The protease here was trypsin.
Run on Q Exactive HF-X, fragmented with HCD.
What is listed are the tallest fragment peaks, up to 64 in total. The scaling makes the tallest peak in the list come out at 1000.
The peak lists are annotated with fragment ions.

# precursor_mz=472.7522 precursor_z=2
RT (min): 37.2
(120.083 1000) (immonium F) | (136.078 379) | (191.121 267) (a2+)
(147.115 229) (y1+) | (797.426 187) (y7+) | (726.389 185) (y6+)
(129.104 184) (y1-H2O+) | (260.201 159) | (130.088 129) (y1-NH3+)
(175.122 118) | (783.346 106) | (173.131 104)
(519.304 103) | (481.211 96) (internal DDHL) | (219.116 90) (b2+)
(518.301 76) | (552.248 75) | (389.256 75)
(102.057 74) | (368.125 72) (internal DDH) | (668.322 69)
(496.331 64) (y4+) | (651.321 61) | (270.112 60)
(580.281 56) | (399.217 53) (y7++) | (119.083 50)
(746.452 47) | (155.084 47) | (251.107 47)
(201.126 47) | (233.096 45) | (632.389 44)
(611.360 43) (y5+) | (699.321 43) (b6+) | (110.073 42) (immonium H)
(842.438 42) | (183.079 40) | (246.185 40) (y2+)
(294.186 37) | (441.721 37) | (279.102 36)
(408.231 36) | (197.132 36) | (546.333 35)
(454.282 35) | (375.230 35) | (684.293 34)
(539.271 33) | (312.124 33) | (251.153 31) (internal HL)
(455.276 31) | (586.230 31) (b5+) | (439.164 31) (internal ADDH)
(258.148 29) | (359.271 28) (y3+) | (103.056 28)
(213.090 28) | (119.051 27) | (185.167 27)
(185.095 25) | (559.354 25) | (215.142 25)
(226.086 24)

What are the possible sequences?
FADDHLVK
Probability: 0.99